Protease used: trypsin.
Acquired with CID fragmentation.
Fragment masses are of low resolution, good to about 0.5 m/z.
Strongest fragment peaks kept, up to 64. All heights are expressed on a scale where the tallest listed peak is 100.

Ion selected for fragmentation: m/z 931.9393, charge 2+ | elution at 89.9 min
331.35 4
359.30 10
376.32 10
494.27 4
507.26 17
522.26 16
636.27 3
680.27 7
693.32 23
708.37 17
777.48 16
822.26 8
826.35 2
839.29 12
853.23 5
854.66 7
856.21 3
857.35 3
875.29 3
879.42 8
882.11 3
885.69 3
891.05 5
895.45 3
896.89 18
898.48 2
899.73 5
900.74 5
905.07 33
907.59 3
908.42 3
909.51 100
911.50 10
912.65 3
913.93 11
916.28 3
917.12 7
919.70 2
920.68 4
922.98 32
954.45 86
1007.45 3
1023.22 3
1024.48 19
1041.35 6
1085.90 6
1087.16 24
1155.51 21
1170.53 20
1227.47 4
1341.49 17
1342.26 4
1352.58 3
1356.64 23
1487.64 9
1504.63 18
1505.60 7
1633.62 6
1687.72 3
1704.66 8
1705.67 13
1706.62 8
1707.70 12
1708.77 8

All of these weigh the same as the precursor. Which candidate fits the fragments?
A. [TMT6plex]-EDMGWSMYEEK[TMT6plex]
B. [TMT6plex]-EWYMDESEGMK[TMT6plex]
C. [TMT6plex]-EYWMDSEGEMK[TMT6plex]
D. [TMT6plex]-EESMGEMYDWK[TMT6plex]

Answer: C
Number of matched b and y ions: 4 for A, 14 for B, 20 for C and 5 for D.

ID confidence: very high, 99%
Matched peaks: 331.35 [a(1)] | 359.30 [b(1) or y(1)-NH3] | 376.32 [y(1)] | 494.27 [a(2)] | 507.26 [y(2)] | 522.26 [b(2)] | 636.27 [y(3)] | 680.27 [a(3)] | 693.32 [y(4)] | 708.37 [b(3)] | 839.29 [b(4)] | 909.51 [y(6)] | 922.98 [precursor-H2O 2+] | 954.45 [b(5)] | 1007.45 [y(7)-NH3] | 1024.48 [y(7)] | 1041.35 [b(6)] | 1155.51 [y(8)] | 1170.53 [b(7)] | 1227.47 [b(8)] | 1341.49 [y(9)] | 1356.64 [b(9)] | 1487.64 [b(10)] | 1504.63 [y(10)] | 1505.60 [y(10) M+1]